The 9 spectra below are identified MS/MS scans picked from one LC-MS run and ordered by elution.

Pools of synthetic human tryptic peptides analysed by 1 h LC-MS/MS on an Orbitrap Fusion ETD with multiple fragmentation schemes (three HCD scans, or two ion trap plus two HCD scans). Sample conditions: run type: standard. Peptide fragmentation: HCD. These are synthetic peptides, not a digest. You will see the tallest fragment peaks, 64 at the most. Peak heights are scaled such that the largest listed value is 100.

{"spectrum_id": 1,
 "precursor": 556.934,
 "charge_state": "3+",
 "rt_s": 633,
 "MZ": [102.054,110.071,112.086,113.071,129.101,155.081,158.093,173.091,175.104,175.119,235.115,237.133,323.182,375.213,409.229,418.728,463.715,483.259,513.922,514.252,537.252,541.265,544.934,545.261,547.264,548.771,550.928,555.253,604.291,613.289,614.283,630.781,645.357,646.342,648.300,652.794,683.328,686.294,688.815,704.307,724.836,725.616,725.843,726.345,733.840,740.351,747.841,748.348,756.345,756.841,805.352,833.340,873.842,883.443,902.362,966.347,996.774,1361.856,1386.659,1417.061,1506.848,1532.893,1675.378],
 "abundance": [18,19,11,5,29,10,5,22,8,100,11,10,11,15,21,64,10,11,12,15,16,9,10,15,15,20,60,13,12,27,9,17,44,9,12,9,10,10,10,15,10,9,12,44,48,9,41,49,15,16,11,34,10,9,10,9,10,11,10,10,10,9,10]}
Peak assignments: y1 at 175.119, y7^2+ at 418.728, precursor-H2O^3+ at 550.928, b13^2+ M+1 at 748.348, y12-NH3^2+ at 726.345, y5-NH3 at 645.357, b13^2+ at 747.841, b7 at 833.340, y10^2+ at 613.289, a2 at 173.091, y3 at 409.229, y9^2+ at 548.771, H immonium at 110.071, a1 at 102.054, b11^2+ at 630.781, b6 at 704.307, y6^2+ at 375.213, y13^3+ M+1 at 514.252, b5-H2O at 555.253, y13^3+ at 513.922, y10-H2O^2+ at 604.291, y12-H2O^2+ at 725.843, R-NH3 immonium at 112.086, a7 at 805.352, y5-NH3^2+ at 323.182, y8^2+ at 483.259, b8-H2O at 902.362, b6-H2O at 686.294, y1-NH3 at 158.093
Candidate peptides:
1) EASREMESSPRPHR, 99%
Residues whose order the peaks leave open: A2-R4, S9-R11, P12-H13

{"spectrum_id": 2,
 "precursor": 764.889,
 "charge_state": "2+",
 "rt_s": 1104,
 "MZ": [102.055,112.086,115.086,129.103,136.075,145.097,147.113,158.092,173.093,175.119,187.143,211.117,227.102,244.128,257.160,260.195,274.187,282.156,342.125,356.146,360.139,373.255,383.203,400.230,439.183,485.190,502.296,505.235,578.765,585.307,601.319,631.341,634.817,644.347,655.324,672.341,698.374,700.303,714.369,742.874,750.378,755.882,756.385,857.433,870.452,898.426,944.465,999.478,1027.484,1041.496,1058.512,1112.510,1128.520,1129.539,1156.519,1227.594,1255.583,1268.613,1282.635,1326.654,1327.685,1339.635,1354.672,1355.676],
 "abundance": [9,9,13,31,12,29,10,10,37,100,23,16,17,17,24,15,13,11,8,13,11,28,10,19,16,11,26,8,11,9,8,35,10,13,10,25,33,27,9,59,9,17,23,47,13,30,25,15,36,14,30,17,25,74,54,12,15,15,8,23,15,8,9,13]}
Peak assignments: y1 at 175.119, y10 at 1129.539, b11 at 1156.519, y7 at 857.433, b2 at 173.093, b10 at 1027.484, y5 at 631.341, b9 at 898.426, y9 at 1058.512, a2 at 145.097, y3 at 373.255, y4 at 502.296, a11 at 1128.520, b7 at 672.341, y8 at 944.465, y2-NH3 at 257.160, a13 at 1326.654, precursor-NH3^2+ at 756.385, b4 at 400.230, y10-NH3 at 1112.510, precursor-H2O^2+ at 755.882, internal PE at 227.102, b3 at 244.128, b12 at 1255.583, y11-NH3 at 1268.613, a10 at 999.478, y9-NH3 at 1041.496, internal PEE at 356.146, a7 at 644.347, y2 at 274.187, b13 M+1 at 1355.676, a12 at 1227.594, internal PEEE at 485.190, b11^2+ at 578.765, y1-NH3 at 158.092, b7-NH3 at 655.324, y11-NH3^2+ at 634.817, b4-NH3 at 383.203, E immonium at 102.055, b13 at 1354.672, b6 at 585.307, y13^2+ at 714.369, R-NH3 immonium at 112.086, b10-H2O^2+ at 505.235
Candidate peptides:
1) TAARANSPEEEVVR, 99%
Residues whose order the peaks leave open: P8-E9

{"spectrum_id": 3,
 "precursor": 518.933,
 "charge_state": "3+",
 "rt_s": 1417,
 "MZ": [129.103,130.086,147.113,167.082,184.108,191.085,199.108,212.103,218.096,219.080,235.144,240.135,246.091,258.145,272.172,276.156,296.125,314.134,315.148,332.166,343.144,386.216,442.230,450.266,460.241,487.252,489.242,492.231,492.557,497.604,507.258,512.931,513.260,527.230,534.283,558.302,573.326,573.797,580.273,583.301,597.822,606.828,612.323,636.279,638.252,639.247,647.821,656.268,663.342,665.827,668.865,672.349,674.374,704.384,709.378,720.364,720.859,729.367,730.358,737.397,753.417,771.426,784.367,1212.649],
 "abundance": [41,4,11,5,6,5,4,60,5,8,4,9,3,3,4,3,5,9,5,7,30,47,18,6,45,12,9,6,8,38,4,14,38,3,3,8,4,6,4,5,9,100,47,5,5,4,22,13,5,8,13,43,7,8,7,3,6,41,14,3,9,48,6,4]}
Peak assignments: y11^2+ at 606.828, b2 at 212.103, y7 at 771.426, y7^2+ at 386.216, y4 at 460.241, y12^2+ at 672.349, y1-H2O at 129.103, y13^2+ at 729.367, precursor-NH3^3+ at 513.260, b3 at 343.144, y4-H2O at 442.230, precursor-H2O^3+ at 512.931, b6 at 656.268, y1 at 147.113, internal PSE at 314.134, y7-H2O at 753.417, y11-H2O^2+ at 597.822, y10^2+ at 558.302, y6 at 674.374, y13-NH3^2+ at 720.859, b7 at 784.367, a2 at 184.108, y8^2+ at 450.266, internal PSE-H2O at 296.125, a3 at 315.148, y12-H2O^2+ at 663.342, internal NM-CO at 218.096, y5 at 573.326, internal PT at 199.108, y11 at 1212.649, y1-NH3 at 130.086, b6-NH3 at 639.247, y2-H2O at 258.145, b5 at 527.230, y13-H2O^2+ at 720.364, internal NM at 246.091, y2 at 276.156
Candidate peptides:
1) PNMPSEKPTIPSEK, 99%
Residues whose order the peaks leave open: P11-S12

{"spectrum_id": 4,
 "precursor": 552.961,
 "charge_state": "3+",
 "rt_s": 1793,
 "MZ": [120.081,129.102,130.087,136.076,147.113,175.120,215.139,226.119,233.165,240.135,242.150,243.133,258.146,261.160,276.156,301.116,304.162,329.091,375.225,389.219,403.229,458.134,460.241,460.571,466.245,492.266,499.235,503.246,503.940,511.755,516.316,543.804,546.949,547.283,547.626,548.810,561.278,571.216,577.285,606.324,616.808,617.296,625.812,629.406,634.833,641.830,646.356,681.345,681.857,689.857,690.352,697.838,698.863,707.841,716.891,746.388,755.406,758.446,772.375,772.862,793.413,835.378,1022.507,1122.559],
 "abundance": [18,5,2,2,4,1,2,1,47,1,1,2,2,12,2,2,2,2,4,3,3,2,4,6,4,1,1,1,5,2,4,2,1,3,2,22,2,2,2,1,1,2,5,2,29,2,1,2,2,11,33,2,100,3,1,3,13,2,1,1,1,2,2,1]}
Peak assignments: y12^2+ at 698.863, a2 at 233.165, y12-NH3^2+ at 690.352, y11^2+ at 634.833, y9^2+ at 548.810, F immonium at 120.081, y13^2+ at 755.406, b2 at 261.160, y12-H2O^2+ at 689.857, y1-H2O at 129.102, y13^3+ at 503.940, y1 at 147.113, y12^3+ at 466.245, y3 at 375.225, precursor-NH3^3+ at 547.283, b3 at 389.219, y2 at 276.156, internal QGD at 301.116, b11^2+ at 641.830, y2-H2O at 258.146, y5 at 577.285, y1-NH3 at 130.087, y10^2+ at 606.324, internal IQ at 242.150, y8^2+ at 492.266
Candidate peptides:
1) FIQGDIRHLSDVEK, 99%
Residues whose order the peaks leave open: R7-L9, S10-D11

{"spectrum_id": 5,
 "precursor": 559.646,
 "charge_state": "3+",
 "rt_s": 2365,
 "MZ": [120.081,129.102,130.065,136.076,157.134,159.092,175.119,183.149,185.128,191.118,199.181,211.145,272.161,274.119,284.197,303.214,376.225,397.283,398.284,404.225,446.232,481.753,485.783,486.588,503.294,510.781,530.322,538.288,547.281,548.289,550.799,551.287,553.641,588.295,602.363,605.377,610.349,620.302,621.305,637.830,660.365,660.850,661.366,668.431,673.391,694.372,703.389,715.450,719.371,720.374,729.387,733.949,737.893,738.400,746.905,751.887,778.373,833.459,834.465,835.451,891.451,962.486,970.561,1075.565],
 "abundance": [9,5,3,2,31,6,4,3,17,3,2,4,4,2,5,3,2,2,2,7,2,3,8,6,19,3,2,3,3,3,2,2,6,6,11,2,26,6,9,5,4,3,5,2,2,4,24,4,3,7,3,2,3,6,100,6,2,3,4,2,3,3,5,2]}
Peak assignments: y12^2+ at 746.905, a2 at 157.134, y10^2+ at 610.349, y11^2+ at 703.389, y4 at 503.294, b2 at 185.128, y5 at 602.363, y3 at 404.225, precursor-H2O^3+ at 553.641, W immonium at 159.092, y6 at 715.450, y1 at 175.119, b3 at 272.161, b9^2+ at 538.288, b8 at 962.486, b9 at 1075.565, Y immonium at 136.076, internal SW at 274.119
Candidate peptides:
1) ALSWGRYQLVVTQR, 99%
Residues whose order the peaks leave open: A1-L2, G5-Q8, T12-Q13

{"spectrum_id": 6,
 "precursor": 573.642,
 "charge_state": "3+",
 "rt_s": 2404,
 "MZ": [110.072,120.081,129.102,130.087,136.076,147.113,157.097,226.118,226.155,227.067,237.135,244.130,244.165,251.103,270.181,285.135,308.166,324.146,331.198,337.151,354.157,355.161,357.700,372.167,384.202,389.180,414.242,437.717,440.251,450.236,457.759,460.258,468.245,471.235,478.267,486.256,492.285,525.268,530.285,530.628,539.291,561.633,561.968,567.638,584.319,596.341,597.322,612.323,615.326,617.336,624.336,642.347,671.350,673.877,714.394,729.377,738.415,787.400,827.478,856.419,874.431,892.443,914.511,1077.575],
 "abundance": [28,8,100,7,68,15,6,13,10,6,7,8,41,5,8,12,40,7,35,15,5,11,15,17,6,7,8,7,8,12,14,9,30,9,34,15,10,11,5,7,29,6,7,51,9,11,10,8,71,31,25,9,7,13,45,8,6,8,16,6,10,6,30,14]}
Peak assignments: y1-H2O at 129.102, y5 at 615.326, Y immonium at 136.076, precursor-H2O^3+ at 567.638, y6 at 714.394, y2 at 244.165, y5^2+ at 308.166, y3 at 331.198, y4 at 478.267, y11^2+ at 617.336, b4-H2O at 468.245, y8 at 914.511, y9^2+ at 539.291, H immonium at 110.072, b6-H2O at 624.336, internal HFS at 372.167, y7 at 827.478, y1 at 147.113, y6^2+ at 357.700, b4 at 486.256, y9 at 1077.575, y8^2+ at 457.759, y12^2+ at 673.877, internal HF at 285.135, b3-H2O at 355.161, b5-H2O at 525.268, b8-H2O at 874.431, y2-H2O at 226.155, y13^3+ at 492.285, internal VHFS at 471.235, b6 at 642.347, y4-H2O at 460.258, F immonium at 120.081, internal LGV at 270.181, internal DK at 244.130, b7-H2O at 787.400, b13-H2O^2+ at 729.377, b11-H2O^2+ at 612.323, y7^2+ at 414.242, y1-NH3 at 130.087, b8-H2O^2+ at 437.717, internal VH at 237.135, y14^3+ at 530.628, internal VHF at 384.202, b2-H2O at 227.067, y3-H2O^2+ at 157.097, b8 at 892.443, internal HFS-H2O at 354.157, y9-H2O^2+ at 530.285, internal YS at 251.103
Candidate peptides:
1) EDKLGVYSLVHFSPK, 99%
Residues whose order the peaks leave open: G5-V6

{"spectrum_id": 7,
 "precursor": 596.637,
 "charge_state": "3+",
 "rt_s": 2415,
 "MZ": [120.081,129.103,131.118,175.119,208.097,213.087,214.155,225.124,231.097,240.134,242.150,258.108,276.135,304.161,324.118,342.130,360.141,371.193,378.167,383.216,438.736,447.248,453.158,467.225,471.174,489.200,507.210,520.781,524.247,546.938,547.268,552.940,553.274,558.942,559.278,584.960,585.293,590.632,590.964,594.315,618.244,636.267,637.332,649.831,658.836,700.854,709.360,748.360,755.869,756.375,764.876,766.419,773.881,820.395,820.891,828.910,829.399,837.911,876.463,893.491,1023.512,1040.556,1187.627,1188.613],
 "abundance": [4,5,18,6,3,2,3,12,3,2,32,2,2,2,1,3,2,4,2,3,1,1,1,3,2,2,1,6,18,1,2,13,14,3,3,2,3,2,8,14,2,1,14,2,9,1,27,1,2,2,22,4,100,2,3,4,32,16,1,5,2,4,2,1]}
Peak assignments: y12^2+ at 773.881, y13-NH3^2+ at 829.399, b2 at 242.150, y11^2+ at 709.360, y12-H2O^2+ at 764.876, y4 at 524.247, y13^2+ at 837.911, y9^2+ at 594.315, y5 at 637.332, b2-NH3 at 225.124, y10^2+ at 658.836, precursor-NH3^3+ at 590.964, y1 at 175.119, y8^2+ at 520.781, y7 at 893.491, y8 at 1040.556, F immonium at 120.081, b3 at 371.193, y13-H2O^2+ at 828.910, internal ETE-H2O at 342.130, y13^3+ M+1 at 559.278, a2 at 214.155, y3 at 467.225, y6^2+ at 383.216, y13^3+ at 558.942, internal ET at 231.097, precursor-H2O^3+ at 590.632, internal ETE at 360.141, internal QE at 258.108, y2 at 304.161, internal ET-H2O at 213.087, y10-H2O^2+ at 649.831, y9 at 1187.627, internal TEF at 378.167, internal FQ at 276.135, y7-NH3^2+ at 438.736, internal ETEF at 507.210, y7^2+ at 447.248, y7-NH3 at 876.463, y11-NH3^2+ at 700.854
Candidate peptides:
1) LQETEFFQKLGYER, 99%
Residues whose order the peaks leave open: none

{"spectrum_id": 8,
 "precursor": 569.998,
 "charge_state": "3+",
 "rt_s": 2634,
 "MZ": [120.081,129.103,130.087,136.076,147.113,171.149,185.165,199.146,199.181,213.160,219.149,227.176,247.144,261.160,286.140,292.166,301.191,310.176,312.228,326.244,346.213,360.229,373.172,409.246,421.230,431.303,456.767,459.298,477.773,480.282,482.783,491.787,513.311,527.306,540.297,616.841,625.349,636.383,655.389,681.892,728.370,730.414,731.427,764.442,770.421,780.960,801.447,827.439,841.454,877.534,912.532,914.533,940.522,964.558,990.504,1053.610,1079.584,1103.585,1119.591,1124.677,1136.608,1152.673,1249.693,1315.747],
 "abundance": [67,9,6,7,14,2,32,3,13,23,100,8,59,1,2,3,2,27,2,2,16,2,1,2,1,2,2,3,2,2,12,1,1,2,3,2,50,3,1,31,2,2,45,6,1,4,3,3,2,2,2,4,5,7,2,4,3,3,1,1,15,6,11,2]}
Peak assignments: a2 at 219.149, F immonium at 120.081, b2 at 247.144, y11^2+ at 625.349, y13^2+ at 731.427, internal VI-CO at 185.165, y12^2+ at 681.892, y2 at 310.176, internal VI at 213.160, b3 at 346.213, y10 at 1136.608, y1 at 147.113, internal IL-CO at 199.181, y8^2+ at 482.783, y11 at 1249.693, y1-H2O at 129.103, internal IL at 227.176, y8 at 964.558, Y immonium at 136.076, y1-NH3 at 130.087, y6 at 764.442, y14^2+ at 780.960, internal VV at 199.146, y2-H2O at 292.166, y5 at 636.383, b4 at 459.298, y9 at 1079.584, y9^2+ at 540.297, internal LGD at 286.140, internal VIL at 326.244, internal VVI at 312.228, internal VV-CO at 171.149, y3 at 409.246, y7 at 877.534, y4 at 480.282, y11-NH3^2+ at 616.841, a4 at 431.303, internal LGDS at 373.172
Candidate peptides:
1) FVVILGDSIQRAVYK, 99%
Residues whose order the peaks leave open: none

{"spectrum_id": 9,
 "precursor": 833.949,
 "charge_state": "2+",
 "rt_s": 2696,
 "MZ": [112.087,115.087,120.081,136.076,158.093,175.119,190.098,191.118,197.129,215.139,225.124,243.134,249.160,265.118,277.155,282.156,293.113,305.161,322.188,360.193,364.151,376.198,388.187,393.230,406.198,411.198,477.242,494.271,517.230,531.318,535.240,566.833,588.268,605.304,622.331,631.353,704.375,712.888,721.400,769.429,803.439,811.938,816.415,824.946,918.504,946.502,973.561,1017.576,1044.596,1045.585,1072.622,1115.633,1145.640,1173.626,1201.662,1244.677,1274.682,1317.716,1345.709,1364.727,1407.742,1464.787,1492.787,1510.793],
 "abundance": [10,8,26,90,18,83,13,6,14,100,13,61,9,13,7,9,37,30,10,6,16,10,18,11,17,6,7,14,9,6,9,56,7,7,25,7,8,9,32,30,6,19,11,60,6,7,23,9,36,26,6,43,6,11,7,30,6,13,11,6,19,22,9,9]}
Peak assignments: a2 at 215.139, Y immonium at 136.076, y1 at 175.119, b2 at 243.134, precursor-H2O^2+ at 824.946, y10^2+ at 566.833, y10-NH3 at 1115.633, internal YE at 293.113, y9-NH3 at 1044.596, y6 at 721.400, y11-NH3 at 1244.677, y2-NH3 at 305.161, y13^2+ at 769.429, F immonium at 120.081, y5 at 622.331, y8-NH3 at 973.561, a13 at 1464.787, y12-NH3 at 1407.742, y1-NH3 at 158.093, b3-H2O at 388.187, b3 at 406.198, internal YEA at 364.151, y4 at 494.271, a12 at 1317.716, internal YE-CO at 265.118, b2-H2O at 225.124, y3 at 393.230, b10 at 1173.626, b12 at 1345.709, y2 at 322.188, R-NH3 immonium at 112.087, y3-NH3 at 376.198, y12^2+ at 712.888, internal LY-CO at 249.160, b13 at 1492.787, b4-H2O at 517.230, b4 at 535.240, y6-NH3 at 704.375, internal LY at 277.155, b5-H2O at 588.268, b8 at 946.502, y11^2+ at 631.353, y5-NH3 at 605.304, y4-NH3 at 477.242, b11 at 1274.682, y9^2+ at 531.318, a8 at 918.504, a10 at 1145.640
Candidate peptides:
1) ELYEAARLVQTAFR, 99%
Residues whose order the peaks leave open: A6-L8